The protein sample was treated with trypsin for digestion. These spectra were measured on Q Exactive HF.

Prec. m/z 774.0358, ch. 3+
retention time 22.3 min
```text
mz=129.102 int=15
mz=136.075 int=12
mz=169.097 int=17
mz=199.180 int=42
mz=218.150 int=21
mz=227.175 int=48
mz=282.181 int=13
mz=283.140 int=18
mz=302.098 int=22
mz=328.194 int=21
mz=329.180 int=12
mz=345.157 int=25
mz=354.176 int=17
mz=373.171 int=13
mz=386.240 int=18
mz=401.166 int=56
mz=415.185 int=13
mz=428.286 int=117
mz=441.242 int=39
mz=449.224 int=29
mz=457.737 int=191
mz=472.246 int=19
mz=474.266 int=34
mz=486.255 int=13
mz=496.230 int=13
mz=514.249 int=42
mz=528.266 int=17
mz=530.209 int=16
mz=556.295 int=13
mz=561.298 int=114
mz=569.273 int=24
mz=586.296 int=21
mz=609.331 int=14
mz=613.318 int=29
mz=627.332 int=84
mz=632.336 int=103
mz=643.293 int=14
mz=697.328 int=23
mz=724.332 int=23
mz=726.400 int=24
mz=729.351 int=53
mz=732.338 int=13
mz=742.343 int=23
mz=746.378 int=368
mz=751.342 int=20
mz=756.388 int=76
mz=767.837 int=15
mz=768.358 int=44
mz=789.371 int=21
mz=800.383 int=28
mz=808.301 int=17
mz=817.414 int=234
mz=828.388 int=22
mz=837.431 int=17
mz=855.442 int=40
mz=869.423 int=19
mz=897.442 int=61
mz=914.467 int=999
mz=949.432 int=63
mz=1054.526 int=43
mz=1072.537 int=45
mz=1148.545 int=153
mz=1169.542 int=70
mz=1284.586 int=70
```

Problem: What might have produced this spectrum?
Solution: ILVDEGVEYDDGTPANASQQAK (confidence 99%)

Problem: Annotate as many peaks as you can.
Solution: y_1-H2O 129.102; imm. Y 136.075; int(PA) 169.097; a_2 199.180; y_2 218.150; b_2 227.175; int(PAN) 283.140; int(DEG) 302.098; y_3-NH3 329.180; int(PANA) 354.176; int(VDEG) 401.166; y_9-NH3(2+) 449.224; y_9(2+) 457.737; y_4 474.266; y_5 561.298; b_6 627.332; y_6 632.336; y_14-H2O(2+) 724.332; b_7 726.400; y_7-NH3 729.351; y_7 746.378; p-NH3(3+) 768.358; y_8-NH3 800.383; y_8 817.414; b_8-H2O 837.431; b_8 855.442; y_9-NH3 897.442; y_9 914.467; y_11-H2O 1054.526; y_11 1072.537; y_12-H2O 1169.542; y_13-H2O 1284.586

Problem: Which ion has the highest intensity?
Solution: Ion y_9 is the peak at m/z 914.467: the last 9 residues (PANASQQAK), charge 1+.

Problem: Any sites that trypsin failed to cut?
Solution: None were missed.